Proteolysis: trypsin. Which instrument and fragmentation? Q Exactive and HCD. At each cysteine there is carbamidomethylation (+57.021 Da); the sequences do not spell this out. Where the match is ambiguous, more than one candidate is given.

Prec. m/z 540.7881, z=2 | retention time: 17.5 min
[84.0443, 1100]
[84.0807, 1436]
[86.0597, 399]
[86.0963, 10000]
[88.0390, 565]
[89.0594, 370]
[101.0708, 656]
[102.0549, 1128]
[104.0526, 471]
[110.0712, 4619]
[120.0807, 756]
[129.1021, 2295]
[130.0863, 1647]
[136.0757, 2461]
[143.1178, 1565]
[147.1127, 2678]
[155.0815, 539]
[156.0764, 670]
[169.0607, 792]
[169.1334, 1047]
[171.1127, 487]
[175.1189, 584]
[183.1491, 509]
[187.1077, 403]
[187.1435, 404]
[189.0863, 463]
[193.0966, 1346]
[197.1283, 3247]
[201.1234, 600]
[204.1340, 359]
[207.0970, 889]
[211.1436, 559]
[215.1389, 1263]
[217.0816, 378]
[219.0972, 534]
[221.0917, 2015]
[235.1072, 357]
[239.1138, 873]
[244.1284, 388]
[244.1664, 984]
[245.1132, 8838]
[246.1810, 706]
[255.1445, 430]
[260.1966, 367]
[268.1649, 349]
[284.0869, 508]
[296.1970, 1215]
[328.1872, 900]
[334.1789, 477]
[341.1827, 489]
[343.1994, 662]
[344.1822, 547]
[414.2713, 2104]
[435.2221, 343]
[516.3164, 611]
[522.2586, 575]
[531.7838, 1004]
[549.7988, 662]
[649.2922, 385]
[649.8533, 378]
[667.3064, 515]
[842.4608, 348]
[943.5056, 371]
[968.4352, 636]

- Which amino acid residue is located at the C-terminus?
  Lysine [K].

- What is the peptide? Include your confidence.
  HTEAEVPGLK
Match probability: 0.99

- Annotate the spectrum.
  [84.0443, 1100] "Imm-E-H2O"
[84.0807, 1436] "Imm-K-NH3"
[86.0597, 399] "none"
[86.0963, 10000] "Imm-L/I"
[88.0390, 565] "none"
[89.0594, 370] "none"
[101.0708, 656] "none"
[102.0549, 1128] "Imm-E"
[104.0526, 471] "none"
[110.0712, 4619] "Imm-H"
[120.0807, 756] "none"
[129.1021, 2295] "y1-H2O"
[130.0863, 1647] "y1-NH3"
[136.0757, 2461] "none"
[143.1178, 1565] "none"
[147.1127, 2678] "y1"
[155.0815, 539] "none"
[156.0764, 670] "none"
[169.0607, 792] "none"
[169.1334, 1047] "none"
[171.1127, 487] "none"
[175.1189, 584] "none"
[183.1491, 509] "none"
[187.1077, 403] "none"
[187.1435, 404] "none"
[189.0863, 463] "none"
[193.0966, 1346] "none"
[197.1283, 3247] "none"
[201.1234, 600] "none"
[204.1340, 359] "none"
[207.0970, 889] "none"
[211.1436, 559] "none"
[215.1389, 1263] "none"
[217.0816, 378] "none"
[219.0972, 534] "none"
[221.0917, 2015] "none"
[235.1072, 357] "none"
[239.1138, 873] "b2"
[244.1284, 388] "none"
[244.1664, 984] "none"
[245.1132, 8838] "none"
[246.1810, 706] "none"
[255.1445, 430] "none"
[260.1966, 367] "y2"
[268.1649, 349] "int. PGL"
[284.0869, 508] "none"
[296.1970, 1215] "none"
[328.1872, 900] "none"
[334.1789, 477] "none"
[341.1827, 489] "none"
[343.1994, 662] "none"
[344.1822, 547] "none"
[414.2713, 2104] "y4"
[435.2221, 343] "none"
[516.3164, 611] "none"
[522.2586, 575] "none"
[531.7838, 1004] "precursor-H2O 2+"
[549.7988, 662] "none"
[649.2922, 385] "b6-H2O"
[649.8533, 378] "none"
[667.3064, 515] "b6"
[842.4608, 348] "y8"
[943.5056, 371] "y9"
[968.4352, 636] "none"